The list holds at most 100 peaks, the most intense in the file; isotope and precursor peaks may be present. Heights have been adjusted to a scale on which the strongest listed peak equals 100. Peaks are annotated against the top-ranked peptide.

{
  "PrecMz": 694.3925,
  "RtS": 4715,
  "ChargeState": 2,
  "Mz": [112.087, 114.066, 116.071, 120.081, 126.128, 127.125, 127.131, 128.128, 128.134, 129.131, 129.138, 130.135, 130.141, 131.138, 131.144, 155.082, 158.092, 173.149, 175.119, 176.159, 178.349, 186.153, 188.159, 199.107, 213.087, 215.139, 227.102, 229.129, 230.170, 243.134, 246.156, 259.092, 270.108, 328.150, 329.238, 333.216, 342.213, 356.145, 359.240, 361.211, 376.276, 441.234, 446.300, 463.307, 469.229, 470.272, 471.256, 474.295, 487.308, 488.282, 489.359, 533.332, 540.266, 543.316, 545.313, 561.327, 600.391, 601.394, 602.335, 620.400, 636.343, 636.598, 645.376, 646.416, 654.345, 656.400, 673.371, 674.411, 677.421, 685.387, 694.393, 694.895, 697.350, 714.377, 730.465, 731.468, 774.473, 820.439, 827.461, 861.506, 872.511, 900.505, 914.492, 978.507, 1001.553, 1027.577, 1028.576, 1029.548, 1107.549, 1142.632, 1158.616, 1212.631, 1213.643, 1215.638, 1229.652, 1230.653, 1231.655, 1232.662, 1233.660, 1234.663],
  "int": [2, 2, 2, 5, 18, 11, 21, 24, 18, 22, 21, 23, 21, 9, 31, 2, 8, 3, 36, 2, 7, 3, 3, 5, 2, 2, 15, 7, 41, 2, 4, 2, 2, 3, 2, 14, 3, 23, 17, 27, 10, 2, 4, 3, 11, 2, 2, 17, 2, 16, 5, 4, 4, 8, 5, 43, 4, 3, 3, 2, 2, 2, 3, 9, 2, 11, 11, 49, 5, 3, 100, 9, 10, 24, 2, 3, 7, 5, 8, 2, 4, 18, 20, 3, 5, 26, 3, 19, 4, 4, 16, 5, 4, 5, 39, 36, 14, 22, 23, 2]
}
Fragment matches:
m/z 175.119: y1 +R
m/z 246.156: y2 +A
m/z 359.240: y3 +L
m/z 488.282: y4 +E
m/z 714.377: y6 +PE
m/z 827.461: y7 +L
m/z 914.492: y8 +S
m/z 1027.577: y9 +L
m/z 361.211: b1 +(tmt)-M
m/z 474.295: b2 +L
m/z 561.327: b3 +S
m/z 674.411: b4 +L
m/z 900.505: b6 +PE
m/z 1029.548: b7 +E
m/z 1142.632: b8 +L
m/z 158.092: y1-NH3
m/z 229.129: y2-NH3
m/z 342.213: y3-NH3
m/z 470.272: y4-H2O
m/z 471.256: y4-NH3
m/z 697.350: y6-NH3
m/z 543.316: b3-H2O
m/z 656.400: b4-H2O
m/z 333.216: a1
m/z 446.300: a2
m/z 533.332: a3
m/z 646.416: a4
m/z 872.511: a6
m/z 1001.553: a7
m/z 685.387: prec-H2O^2
m/z 694.393: prec^2
m/z 199.107: int(PE-CO)
m/z 215.139: int(EL-CO)
m/z 227.102: int(PE)
m/z 243.134: int(EL)
m/z 259.092: int(EE)
m/z 356.145: int(PEE)
m/z 469.229: int(LPEE)
m/z 540.266: int(PEELA)
m/z 112.087: R-NH3 immonium
m/z 230.170: cleaved tag
m/z 126.128: reporter
m/z 127.125: reporter
m/z 127.131: reporter
m/z 128.128: reporter
m/z 128.134: reporter
m/z 129.131: reporter
m/z 129.138: reporter
m/z 130.135: reporter
m/z 130.141: reporter
m/z 131.138: reporter
m/z 131.144: reporter
m/z 694.895: prec^2 M+1
m/z 1028.576: y9 M+1
Top hit: (tmt)-MLSLPEELAR - 99%
PTMs: a TMT 6/10/11-plex tag on the N-terminus; Molecular formula: C58[13C]4H107N14[15N]O18S; Monoisotopic mass: 1386.7744 Da; Precursor mass error: -2.8 ppm; Intensity explained: 74%; Bond coverage: 8 of 9; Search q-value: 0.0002; Precursor neutral mass: 1386.770 Da; Order not fixed by the main ion series: P5-E6

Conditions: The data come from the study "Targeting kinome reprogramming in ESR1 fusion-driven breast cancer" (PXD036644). Organisms in this study: Homo sapiens and Mus musculus. Conditions of this sample: material: patient-derived xenograft tumor; clinical group: ER-positive breast cancer; fraction: 05. Protease used: trypsin. Recorded with HCD fragmentation (instrument: LTQ Orbitrap).